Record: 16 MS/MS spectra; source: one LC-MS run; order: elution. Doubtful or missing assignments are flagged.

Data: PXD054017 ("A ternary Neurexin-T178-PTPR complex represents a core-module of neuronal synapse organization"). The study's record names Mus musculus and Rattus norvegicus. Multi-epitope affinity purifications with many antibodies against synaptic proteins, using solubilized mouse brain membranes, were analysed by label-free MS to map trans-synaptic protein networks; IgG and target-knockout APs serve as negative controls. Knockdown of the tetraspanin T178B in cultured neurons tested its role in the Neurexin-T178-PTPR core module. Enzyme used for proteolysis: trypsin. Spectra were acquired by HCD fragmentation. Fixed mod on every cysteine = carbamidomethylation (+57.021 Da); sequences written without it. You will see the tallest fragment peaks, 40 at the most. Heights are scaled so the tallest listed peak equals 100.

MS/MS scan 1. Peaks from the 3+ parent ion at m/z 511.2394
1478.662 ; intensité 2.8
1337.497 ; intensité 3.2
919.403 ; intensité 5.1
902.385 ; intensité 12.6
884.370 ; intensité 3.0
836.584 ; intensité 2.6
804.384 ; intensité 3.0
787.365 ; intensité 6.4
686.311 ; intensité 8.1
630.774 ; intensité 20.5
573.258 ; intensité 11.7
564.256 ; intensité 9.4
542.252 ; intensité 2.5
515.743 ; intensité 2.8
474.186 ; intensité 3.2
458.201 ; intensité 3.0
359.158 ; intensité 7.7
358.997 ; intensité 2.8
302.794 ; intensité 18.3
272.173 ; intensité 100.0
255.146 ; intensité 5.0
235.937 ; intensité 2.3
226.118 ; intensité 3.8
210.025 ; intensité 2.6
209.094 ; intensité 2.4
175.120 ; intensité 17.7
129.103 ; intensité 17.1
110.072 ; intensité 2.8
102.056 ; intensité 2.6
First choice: DGERVETDKDDPR, 0.99
Matched intensity: 75%
Peaks accounted for: 102.056: immonium E, 175.120: y1, 255.146: y2-NH3, 272.173: y2, 359.158: internal DKD, 458.201: b4, 474.186: internal DKDD, 515.743: b9++, 564.256: b10-H2O++, 573.258: b10++, 630.774: b11++, 686.311: b6, 787.365: b7, 884.370: b8-H2O, 902.385: b8

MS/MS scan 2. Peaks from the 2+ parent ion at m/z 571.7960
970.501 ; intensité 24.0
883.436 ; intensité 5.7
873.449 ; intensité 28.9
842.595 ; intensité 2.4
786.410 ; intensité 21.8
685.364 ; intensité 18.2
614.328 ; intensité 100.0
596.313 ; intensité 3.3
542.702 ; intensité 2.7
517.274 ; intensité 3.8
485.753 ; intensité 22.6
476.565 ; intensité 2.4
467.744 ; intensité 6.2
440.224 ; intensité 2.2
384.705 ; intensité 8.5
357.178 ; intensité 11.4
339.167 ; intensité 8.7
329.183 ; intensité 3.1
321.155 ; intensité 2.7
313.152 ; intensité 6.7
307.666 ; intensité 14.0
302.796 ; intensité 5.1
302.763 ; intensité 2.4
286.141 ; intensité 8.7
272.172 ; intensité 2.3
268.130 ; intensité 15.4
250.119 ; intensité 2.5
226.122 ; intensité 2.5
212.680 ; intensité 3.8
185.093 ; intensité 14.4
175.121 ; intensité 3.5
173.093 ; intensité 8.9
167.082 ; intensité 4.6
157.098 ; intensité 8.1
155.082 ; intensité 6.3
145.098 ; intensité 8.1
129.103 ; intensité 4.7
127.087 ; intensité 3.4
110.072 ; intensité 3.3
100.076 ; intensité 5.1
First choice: ATPSTAPGTSPR, 0.99
Matched intensity: 85%
Peaks accounted for: 145.098: a2, 155.082: b2-H2O, 157.098: internal PS-CO, 167.082: internal PS-H2O, 173.093: b2, 175.121: y1, 185.093: internal PS, 268.130: internal TPS-H2O, 272.172: y2, 286.141: internal TPS, 307.666: y6++, 329.183: a4, 339.167: b4-H2O, 357.178: b4, 384.705: y8-H2O++, 485.753: y10++, 517.274: y5, 596.313: y6-H2O, 614.328: y6, 685.364: y7, 786.410: y8, 873.449: y9, 970.501: y10

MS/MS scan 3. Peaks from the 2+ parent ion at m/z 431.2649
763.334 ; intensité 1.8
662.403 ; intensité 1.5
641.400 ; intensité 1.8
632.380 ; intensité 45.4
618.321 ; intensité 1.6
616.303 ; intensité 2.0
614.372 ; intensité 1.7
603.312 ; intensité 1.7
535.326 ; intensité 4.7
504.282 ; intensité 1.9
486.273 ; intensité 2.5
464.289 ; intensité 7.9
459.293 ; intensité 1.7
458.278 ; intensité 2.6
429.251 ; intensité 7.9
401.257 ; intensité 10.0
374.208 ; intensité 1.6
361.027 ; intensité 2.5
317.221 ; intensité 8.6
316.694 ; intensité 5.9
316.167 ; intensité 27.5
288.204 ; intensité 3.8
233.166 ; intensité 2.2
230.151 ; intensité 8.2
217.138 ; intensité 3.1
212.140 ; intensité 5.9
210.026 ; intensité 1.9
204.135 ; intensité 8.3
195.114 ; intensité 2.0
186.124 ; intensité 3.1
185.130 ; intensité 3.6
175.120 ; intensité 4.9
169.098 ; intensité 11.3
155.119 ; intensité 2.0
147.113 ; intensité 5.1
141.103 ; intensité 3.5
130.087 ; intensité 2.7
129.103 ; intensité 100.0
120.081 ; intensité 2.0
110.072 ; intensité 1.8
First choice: TKPAFIGK, 0.99
Matched intensity: 77%
Peaks accounted for: 120.081: immonium F, 129.103: y1-H2O, 130.087: y1-NH3, 147.113: y1, 186.124: y2-H2O, 204.135: y2, 212.140: b2-H2O, 230.151: b2, 316.167: internal PAF, 316.694: y6++, 317.221: y3, 429.251: internal PAFI, 464.289: y4, 486.273: internal PAFIG, 535.326: y5, 632.380: y6

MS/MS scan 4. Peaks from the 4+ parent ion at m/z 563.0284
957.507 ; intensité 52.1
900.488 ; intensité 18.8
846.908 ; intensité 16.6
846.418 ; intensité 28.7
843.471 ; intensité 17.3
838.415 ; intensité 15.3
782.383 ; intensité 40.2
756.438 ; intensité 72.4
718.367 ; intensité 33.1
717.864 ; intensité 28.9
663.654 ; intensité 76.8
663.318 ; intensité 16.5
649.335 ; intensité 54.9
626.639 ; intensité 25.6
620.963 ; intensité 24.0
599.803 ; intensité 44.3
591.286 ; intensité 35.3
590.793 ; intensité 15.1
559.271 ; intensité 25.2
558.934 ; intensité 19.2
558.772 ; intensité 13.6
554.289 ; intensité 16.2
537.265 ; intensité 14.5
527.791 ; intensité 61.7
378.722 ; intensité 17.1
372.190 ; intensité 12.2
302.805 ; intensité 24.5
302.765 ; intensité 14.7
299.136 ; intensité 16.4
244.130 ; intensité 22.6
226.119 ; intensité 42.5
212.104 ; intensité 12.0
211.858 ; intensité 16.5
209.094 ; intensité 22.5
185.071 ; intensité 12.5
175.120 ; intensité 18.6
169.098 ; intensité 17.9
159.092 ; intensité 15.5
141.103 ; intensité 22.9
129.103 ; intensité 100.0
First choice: DKQWQEHVQQEEQQRPR, 0.99
Matched intensity: 37%
Organism: Rattus norvegicus
Peaks accounted for: 159.092: immonium W, 175.120: y1, 226.119: b2-H2O, 244.130: b2, 372.190: b3, 558.772: prec-NH3++++, 590.793: y9-H2O++, 591.286: y9-NH3++, 599.803: y9++, 626.639: y14+++, 649.335: y10++, 717.864: y11++, 718.367: y11++ isotope, 782.383: y12++, 846.418: y13++

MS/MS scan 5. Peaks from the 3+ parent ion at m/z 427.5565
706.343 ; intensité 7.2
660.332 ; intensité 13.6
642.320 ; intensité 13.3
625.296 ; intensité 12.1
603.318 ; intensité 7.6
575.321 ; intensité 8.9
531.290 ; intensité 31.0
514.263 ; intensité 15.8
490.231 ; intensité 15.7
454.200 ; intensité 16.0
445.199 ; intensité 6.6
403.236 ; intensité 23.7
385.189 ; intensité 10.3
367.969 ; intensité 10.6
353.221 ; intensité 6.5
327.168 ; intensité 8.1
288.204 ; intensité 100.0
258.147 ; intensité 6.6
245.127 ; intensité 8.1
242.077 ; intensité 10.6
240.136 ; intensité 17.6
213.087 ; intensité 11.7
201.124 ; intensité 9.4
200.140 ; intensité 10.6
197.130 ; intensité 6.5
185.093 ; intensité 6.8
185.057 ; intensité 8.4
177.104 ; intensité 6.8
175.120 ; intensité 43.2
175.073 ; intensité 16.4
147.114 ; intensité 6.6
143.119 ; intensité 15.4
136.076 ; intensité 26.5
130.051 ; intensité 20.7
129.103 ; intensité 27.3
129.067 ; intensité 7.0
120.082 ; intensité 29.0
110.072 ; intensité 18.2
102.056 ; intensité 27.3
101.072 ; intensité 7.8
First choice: EKYSLEQDIR, 0.99
Matched intensity: 55%
Peaks accounted for: 101.072: immonium Q, 102.056: a1, 136.076: immonium Y, 175.120: y1, 201.124: internal SL, 240.136: b2-H2O, 258.147: b2, 288.204: y2, 403.236: y3, 490.231: b4-H2O, 514.263: y4-NH3, 531.290: y4, 603.318: b5-H2O, 642.320: y5-H2O, 660.332: y5

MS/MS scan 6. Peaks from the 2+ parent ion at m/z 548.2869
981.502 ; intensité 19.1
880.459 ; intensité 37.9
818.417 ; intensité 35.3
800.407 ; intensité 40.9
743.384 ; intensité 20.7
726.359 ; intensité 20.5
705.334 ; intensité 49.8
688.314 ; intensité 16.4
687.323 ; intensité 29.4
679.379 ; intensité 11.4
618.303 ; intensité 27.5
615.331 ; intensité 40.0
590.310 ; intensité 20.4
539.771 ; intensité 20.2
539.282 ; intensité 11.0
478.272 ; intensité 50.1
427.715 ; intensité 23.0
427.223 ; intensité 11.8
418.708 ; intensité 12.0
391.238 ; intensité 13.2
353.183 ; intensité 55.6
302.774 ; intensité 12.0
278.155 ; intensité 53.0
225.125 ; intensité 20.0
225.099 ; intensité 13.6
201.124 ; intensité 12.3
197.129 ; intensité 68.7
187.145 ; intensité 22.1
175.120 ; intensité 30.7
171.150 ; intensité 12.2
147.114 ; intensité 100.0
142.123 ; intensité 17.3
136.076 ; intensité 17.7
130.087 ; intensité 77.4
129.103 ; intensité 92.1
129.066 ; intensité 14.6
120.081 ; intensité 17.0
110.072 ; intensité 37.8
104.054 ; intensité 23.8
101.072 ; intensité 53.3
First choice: (pyro)-QLQQHSLMK, 0.99
Matched intensity: 82%
Peaks accounted for: 101.072: immonium Q, 104.054: immonium M, 110.072: immonium H, 129.103: y1-H2O, 130.087: y1-NH3, 147.114: y1, 197.129: a2, 201.124: internal SL, 225.099: internal HS, 225.125: b2, 278.155: y2, 353.183: b3, 391.238: y3, 427.223: y7-H2O++, 427.715: y7-NH3++, 478.272: y4, 539.282: prec-H2O++, 539.771: prec-NH3++, 590.310: a5, 615.331: y5, 618.303: b5, 687.323: b6-H2O, 688.314: b6-NH3, 705.334: b6, 726.359: y6-NH3, 743.384: y6, 800.407: b7-H2O, 818.417: b7

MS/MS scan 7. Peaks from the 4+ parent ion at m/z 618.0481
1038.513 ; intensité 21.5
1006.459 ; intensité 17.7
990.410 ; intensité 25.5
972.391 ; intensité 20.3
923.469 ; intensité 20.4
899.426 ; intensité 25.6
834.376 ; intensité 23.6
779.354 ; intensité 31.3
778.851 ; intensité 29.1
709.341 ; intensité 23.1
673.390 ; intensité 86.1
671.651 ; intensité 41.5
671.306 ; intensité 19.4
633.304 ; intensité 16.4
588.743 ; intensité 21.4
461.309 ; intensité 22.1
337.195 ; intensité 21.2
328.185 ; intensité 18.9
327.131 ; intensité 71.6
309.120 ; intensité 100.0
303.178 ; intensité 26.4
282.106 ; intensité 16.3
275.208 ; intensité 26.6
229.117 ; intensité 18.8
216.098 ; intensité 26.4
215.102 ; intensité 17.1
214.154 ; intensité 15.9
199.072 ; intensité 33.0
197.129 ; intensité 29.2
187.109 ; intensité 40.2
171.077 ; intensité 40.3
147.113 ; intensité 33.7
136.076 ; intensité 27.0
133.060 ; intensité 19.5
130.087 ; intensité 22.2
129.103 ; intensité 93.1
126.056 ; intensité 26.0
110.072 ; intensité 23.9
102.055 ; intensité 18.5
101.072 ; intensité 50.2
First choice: ESQIDVLQHDEHDSYPDSVKK, 0.90
Matched intensity: 62%
Organism: Rattus norvegicus
Peaks accounted for: 101.072: immonium Q, 102.055: a1, 110.072: immonium H, 129.103: y1-H2O, 130.087: y1-NH3, 136.076: immonium Y, 147.113: y1, 187.109: internal SV, 199.072: b2-H2O, 215.102: internal DV, 216.098: internal SQ, 229.117: internal ID, 275.208: y2, 327.131: b3-H2O, 328.185: internal IDV, 337.195: y6++, 461.309: y4, 673.390: y6, 778.851: y13++, 779.354: y13++ isotope, 834.376: y14-NH3++, 899.426: y15++, 1038.513: y9

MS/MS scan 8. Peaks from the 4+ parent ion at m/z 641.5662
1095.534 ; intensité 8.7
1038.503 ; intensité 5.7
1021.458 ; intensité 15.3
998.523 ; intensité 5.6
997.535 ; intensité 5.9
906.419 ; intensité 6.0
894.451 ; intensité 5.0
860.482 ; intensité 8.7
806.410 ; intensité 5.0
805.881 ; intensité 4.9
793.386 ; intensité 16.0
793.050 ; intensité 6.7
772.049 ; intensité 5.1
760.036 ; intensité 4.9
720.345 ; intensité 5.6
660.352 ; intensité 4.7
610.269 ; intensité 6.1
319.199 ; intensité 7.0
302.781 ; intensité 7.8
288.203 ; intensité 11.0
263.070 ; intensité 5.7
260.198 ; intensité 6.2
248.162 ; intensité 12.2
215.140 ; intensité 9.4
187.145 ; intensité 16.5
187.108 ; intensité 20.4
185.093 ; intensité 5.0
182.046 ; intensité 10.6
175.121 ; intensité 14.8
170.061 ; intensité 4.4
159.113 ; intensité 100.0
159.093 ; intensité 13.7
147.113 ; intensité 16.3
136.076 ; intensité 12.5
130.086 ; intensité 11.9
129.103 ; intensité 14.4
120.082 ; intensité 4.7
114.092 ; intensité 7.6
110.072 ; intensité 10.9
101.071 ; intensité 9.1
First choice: SVTTQGHELAM(ox)MTYHGNSGLLATK, 0.50; else SVTTQGHELAMM(ox)TYHGNSGLLATK, 0.40
Peaks accounted for (first sequence): 101.071: immonium Q, 110.072: immonium H, 129.103: y1-H2O, 130.086: y1-NH3, 136.076: immonium Y, 147.113: y1, 159.113: a2, 187.108: b2, 248.162: y2, 319.199: y3, 793.050: y22+++, 793.386: y22+++ isotope, 860.482: y9

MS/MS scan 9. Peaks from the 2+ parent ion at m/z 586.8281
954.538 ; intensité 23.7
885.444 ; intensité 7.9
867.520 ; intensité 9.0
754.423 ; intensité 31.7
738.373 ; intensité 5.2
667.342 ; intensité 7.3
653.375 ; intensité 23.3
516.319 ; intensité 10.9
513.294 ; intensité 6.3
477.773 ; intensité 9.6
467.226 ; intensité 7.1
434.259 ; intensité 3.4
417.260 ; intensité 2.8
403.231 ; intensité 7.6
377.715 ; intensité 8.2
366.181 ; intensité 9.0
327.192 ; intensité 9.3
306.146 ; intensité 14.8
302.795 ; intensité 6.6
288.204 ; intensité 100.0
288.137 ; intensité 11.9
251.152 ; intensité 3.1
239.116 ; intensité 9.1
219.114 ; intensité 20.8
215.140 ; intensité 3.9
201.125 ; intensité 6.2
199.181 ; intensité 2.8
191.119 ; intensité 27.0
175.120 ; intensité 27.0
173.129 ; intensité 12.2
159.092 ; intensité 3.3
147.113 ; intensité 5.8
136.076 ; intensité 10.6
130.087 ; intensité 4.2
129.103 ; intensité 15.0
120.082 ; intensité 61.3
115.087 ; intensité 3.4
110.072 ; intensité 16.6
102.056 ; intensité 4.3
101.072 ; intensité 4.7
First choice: FASLTHLDIR, 0.99
Matched intensity: 85%
Peaks accounted for: 110.072: immonium H, 120.082: immonium F, 173.129: internal SL-CO, 175.120: y1, 191.119: a2, 201.125: internal SL, 215.140: internal LT, 219.114: b2, 239.116: internal TH, 251.152: internal HL, 288.137: b3-H2O, 288.204: y2, 306.146: b3, 327.192: y5++, 366.181: internal HLD, 377.715: y6++, 403.231: y3, 434.259: y7++, 467.226: internal THLD, 477.773: y8++, 513.294: y9++, 516.319: y4, 653.375: y5, 754.423: y6, 885.444: b8, 954.538: y8

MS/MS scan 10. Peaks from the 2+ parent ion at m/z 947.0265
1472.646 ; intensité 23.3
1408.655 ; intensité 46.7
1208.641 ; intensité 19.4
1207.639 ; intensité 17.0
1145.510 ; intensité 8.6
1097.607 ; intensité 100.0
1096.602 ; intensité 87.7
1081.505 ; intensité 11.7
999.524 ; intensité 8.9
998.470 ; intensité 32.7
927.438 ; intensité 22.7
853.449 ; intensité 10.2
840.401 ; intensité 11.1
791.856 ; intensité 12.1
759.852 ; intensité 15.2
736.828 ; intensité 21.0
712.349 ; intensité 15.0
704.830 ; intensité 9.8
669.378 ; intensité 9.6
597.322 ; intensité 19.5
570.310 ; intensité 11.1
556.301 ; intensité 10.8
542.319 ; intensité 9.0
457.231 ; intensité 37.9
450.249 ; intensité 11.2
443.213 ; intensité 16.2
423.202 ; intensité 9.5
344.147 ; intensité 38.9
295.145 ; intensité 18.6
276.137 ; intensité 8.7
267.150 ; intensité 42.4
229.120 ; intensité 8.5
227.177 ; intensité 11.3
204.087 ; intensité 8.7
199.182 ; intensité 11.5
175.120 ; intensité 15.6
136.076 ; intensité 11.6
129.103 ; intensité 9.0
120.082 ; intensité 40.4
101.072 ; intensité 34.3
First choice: LLDDLVQPPTITQQSPK, 0.90
Matched intensity: 48%
Peaks accounted for: 101.072: immonium Q, 129.103: y1-H2O, 199.182: a2, 227.177: b2, 344.147: internal LDD, 443.213: internal DDLV, 457.231: b4, 542.319: a5, 570.310: b5, 669.378: b6, 1096.602: y10, 1097.607: y10 isotope, 1207.639: y11-NH3, 1208.641: y11-NH3 isotope
Looks chimeric with: FFQPTEM(ox)ASQDFFQR, charge 2, m/z 947.93; its peaks: 175.120: y1, 295.145: b2, 423.202: b3, 450.249: y3, 840.401: y6, 927.438: y7, 998.470: y8, 1145.510: y9, 1472.646: y12

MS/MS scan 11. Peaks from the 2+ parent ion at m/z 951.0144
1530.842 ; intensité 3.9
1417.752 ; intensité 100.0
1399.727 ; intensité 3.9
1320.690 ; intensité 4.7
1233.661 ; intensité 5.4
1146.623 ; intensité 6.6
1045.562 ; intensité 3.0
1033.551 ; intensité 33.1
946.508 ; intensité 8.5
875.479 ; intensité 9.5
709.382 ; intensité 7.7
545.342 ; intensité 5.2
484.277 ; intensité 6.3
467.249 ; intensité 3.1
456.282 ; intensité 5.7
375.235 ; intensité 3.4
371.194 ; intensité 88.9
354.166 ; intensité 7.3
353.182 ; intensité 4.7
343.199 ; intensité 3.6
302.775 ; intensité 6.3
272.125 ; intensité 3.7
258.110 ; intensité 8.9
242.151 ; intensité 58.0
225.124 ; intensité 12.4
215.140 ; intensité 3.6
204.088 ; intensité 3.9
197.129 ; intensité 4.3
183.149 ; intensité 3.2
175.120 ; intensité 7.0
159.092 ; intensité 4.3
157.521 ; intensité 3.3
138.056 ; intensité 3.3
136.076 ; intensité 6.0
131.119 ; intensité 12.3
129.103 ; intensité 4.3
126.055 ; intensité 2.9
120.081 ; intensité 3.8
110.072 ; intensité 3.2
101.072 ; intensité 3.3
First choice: LQEIPSSISAGCLGLSLR, 0.99
Matched intensity: 86%
Peaks accounted for: 101.072: immonium Q, 175.120: y1, 225.124: b2-NH3, 242.151: b2, 258.110: internal QE, 272.125: internal PSS, 343.199: a3, 353.182: b3-H2O, 354.166: b3-NH3, 371.194: b3, 375.235: y3, 456.282: a4, 467.249: b4-NH3, 484.277: b4, 545.342: y5, 709.382: y14++, 875.479: y8, 946.508: y9, 1033.551: y10, 1146.623: y11, 1233.661: y12, 1320.690: y13, 1399.727: y14-H2O, 1417.752: y14, 1530.842: y15

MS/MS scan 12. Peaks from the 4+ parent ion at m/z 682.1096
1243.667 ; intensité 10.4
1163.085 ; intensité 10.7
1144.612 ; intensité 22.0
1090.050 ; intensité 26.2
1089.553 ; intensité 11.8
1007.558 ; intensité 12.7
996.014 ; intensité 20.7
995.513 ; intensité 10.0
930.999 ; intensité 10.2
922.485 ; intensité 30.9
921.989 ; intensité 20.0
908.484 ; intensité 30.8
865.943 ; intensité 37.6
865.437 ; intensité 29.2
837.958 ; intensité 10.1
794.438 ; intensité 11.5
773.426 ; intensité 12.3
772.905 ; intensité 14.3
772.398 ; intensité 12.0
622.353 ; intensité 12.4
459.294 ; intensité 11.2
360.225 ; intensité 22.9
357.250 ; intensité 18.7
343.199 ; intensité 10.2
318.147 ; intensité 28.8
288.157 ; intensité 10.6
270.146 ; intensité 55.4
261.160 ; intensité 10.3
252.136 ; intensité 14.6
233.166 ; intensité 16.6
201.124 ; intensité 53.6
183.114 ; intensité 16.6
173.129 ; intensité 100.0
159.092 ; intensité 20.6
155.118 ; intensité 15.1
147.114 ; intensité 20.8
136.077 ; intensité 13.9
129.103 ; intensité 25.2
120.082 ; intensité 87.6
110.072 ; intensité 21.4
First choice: ISSIFSTFIGEHYVHVNATYVNVK, 0.99
Matched intensity: 86%
Peaks accounted for: 110.072: immonium H, 120.082: immonium F, 129.103: y1-H2O, 136.077: immonium Y, 147.114: y1, 173.129: a2, 183.114: b2-H2O, 201.124: b2, 233.166: internal IF-CO, 261.160: internal IF, 270.146: b3-H2O, 288.157: b3, 343.199: y3-NH3, 360.225: y3, 459.294: y4, 622.353: y5, 772.398: y13++, 772.905: y13++ isotope, 794.438: y7, 865.437: y15++, 865.943: y15++ isotope, 908.484: y8, 921.989: y16++, 922.485: y16++ isotope, 995.513: y17++, 996.014: y17++ isotope, 1007.558: y9, 1089.553: y19++, 1090.050: y19++ isotope, 1144.612: y10, 1163.085: y20++, 1243.667: y11

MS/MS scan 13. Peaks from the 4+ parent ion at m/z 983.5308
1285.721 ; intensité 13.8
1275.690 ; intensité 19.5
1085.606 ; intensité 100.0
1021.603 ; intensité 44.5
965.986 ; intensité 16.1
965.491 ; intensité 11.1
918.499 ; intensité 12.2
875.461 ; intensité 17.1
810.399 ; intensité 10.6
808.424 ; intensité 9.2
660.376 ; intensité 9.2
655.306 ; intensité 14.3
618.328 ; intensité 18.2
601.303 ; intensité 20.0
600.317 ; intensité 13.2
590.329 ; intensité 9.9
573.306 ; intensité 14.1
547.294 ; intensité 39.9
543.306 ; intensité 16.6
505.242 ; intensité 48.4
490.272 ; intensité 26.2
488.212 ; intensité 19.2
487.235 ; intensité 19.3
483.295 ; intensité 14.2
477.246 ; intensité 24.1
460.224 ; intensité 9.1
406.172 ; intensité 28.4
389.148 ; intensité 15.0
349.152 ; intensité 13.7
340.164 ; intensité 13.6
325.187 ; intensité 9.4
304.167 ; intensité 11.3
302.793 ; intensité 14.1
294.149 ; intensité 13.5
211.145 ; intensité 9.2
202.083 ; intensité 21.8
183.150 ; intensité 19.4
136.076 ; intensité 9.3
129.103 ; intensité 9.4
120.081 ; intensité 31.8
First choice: NSFGVIPSTPLAIHTPLM(ox)PNQSIDVSLPLNTLGPVM(ox)K, 0.90
Matched intensity: 85%
Peaks accounted for: 120.081: immonium F, 129.103: y1-H2O, 183.150: internal IP-CO, 202.083: b2, 211.145: internal IP, 294.149: y2, 304.167: internal FGV, 325.187: internal PLN, 340.164: internal PNQ, 349.152: b3, 389.148: b4-NH3, 406.172: b4, 477.246: a5, 483.295: y5-CH4SO, 487.235: b5-H2O, 488.212: b5-NH3, 490.272: y4, 505.242: b5, 543.306: y10++, 547.294: y5, 590.329: a6, 600.317: b6-H2O, 601.303: b6-NH3, 618.328: b6, 655.306: internal PNQSID, 660.376: y6, 808.424: b16-NH3++, 875.461: y8, 1021.603: y10-CH4SO, 1085.606: y10, 1285.721: y12

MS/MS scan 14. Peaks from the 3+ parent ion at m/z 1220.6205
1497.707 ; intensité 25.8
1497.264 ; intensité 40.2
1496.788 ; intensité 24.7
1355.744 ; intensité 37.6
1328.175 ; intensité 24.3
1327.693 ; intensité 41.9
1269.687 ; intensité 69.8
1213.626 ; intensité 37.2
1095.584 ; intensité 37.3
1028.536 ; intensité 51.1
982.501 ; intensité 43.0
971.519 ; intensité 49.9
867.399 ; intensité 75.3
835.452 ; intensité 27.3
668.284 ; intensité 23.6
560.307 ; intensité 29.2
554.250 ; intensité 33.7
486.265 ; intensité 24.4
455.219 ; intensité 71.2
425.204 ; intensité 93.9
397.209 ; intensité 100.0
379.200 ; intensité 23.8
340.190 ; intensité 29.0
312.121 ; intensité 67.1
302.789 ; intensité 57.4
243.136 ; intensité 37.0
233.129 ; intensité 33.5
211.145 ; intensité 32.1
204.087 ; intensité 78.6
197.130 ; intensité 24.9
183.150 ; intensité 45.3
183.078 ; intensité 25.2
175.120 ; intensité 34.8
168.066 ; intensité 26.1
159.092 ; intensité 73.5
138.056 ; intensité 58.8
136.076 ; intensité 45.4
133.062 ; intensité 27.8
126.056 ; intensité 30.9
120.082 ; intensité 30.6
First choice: (pyro)-QAEIENPLEDPVTGDYVHKSVFIIFFQGDQLK, 0.90
Matched intensity: 49%
Peaks accounted for: 120.082: immonium F, 136.076: immonium Y, 183.078: b2, 243.136: y4-H2O++, 312.121: b3, 340.190: internal PLE, 397.209: a4, 425.204: b4, 455.219: internal PLED, 486.265: y4-NH3, 554.250: b5, 560.307: y5, 668.284: b6, 835.452: y7, 982.501: y8, 1095.584: y9, 1269.687: y22++, 1355.744: y11, 1496.788: y26++

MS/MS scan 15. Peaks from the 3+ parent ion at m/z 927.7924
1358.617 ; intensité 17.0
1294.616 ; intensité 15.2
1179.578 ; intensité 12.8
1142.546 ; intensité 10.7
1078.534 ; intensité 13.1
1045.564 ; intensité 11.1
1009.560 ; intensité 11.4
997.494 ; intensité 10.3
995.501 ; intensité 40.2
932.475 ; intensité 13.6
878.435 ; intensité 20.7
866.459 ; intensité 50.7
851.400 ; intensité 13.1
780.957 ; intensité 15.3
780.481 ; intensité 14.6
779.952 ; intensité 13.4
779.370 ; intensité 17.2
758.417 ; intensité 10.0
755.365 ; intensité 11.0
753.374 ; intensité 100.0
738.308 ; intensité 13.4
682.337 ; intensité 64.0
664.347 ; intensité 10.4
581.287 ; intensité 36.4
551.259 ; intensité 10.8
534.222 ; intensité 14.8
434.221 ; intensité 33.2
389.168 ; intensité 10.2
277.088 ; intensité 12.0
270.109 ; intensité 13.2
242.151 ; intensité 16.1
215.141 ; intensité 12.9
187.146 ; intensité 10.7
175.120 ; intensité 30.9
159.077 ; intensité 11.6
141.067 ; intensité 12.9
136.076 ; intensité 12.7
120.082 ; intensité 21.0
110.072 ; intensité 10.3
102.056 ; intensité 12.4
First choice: GTETYGFIQVTLLDTM(ox)ELATFCVR, 0.90
Matched intensity: 77%
Peaks accounted for: 102.056: immonium E, 120.082: immonium F, 136.076: immonium Y, 141.067: b2-H2O, 159.077: b2, 175.120: y1, 187.146: internal TL-CO, 215.141: internal TL, 242.151: internal IQ, 270.109: b3-H2O, 277.088: internal M(ox)E, 389.168: b4, 434.221: y3, 534.222: b5-H2O, 581.287: y4, 682.337: y5, 738.308: b7-H2O, 753.374: y6, 851.400: b8-H2O, 866.459: y7, 995.501: y8, 1078.534: b10-H2O, 1142.546: y9, 1179.578: b11-H2O, 1294.616: y11-CH4SO, 1358.617: y11

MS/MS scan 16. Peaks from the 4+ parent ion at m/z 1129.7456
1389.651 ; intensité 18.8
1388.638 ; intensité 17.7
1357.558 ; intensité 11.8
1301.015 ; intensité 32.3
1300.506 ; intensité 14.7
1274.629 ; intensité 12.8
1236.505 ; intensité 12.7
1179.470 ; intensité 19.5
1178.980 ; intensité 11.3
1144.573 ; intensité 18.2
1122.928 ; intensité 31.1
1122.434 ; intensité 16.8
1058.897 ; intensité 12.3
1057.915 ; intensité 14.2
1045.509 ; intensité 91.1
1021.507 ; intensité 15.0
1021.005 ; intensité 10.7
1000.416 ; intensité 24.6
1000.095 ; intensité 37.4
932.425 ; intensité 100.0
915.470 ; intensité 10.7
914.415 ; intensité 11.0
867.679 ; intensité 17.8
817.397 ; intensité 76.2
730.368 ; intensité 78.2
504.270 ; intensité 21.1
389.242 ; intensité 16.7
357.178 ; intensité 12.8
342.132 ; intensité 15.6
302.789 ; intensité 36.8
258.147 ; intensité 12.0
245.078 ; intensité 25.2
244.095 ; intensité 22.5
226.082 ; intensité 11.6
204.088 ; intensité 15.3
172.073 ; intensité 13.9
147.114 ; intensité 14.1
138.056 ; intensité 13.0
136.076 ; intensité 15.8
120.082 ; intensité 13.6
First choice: SENGDSWKEHFCEYTEDELNEILNGMDEVLDSPEDLEK, 0.90
Matched intensity: 77%
Peaks accounted for: 120.082: immonium F, 136.076: immonium Y, 147.114: y1, 172.073: internal NG, 226.082: internal EN-H2O, 244.095: internal EN, 245.078: internal ED, 258.147: y2-H2O, 342.132: internal PED, 357.178: y6-NH3++, 389.242: y3, 504.270: y4, 730.368: y6, 817.397: y7, 914.415: y8-H2O, 932.425: y8, 1000.416: b16++, 1045.509: y9, 1057.915: b17++, 1122.434: b18++, 1122.928: b18++ isotope, 1144.573: y10, 1178.980: b19++, 1300.506: b21++, 1301.015: b21++ isotope, 1388.638: y12, 1389.651: y12 isotope